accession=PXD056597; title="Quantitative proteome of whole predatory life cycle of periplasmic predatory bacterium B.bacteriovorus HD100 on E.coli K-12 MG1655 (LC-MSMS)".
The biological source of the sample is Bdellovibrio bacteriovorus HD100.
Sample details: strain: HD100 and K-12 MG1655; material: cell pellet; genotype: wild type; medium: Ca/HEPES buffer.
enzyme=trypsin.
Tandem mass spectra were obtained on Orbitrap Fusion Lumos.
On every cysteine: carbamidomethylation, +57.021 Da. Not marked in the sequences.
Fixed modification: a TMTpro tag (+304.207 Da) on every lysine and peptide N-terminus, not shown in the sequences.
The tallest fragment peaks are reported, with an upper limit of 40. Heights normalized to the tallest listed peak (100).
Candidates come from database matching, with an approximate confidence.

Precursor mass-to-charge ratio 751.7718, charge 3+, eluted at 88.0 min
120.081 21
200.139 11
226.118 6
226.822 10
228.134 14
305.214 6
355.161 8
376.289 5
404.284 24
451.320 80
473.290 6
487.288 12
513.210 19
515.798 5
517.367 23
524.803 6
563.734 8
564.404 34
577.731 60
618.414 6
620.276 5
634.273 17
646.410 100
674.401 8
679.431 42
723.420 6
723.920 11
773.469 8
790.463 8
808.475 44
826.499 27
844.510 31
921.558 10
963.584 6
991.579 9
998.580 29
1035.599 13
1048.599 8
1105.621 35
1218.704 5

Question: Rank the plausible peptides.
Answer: VLEPTFGGINLEDIK
ID confidence: 99%

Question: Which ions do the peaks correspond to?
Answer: 451.320 is y(1)+, 564.404 is y(2)+, 679.431 is y(3)+, 808.475 is y(4)+, 921.558 is y(5)+, 1035.599 is y(6)+, 404.284 is b(1)+, 517.367 is b(2)+, 646.410 is b(3)+, 844.510 is b(5)+, 991.579 is b(6)+, 1048.599 is b(7)+, 1105.621 is b(8)+, 1218.704 is b(9)+, 790.463 is y(4)-H2O+, 826.499 is b(5)-H2O+, 376.289 is a(1)+, 618.414 is a(3)+, 963.584 is a(6)+, 200.139 is IN-CO internal, 228.134 is IN internal, 120.081 is immonium F, 305.214 is tag ion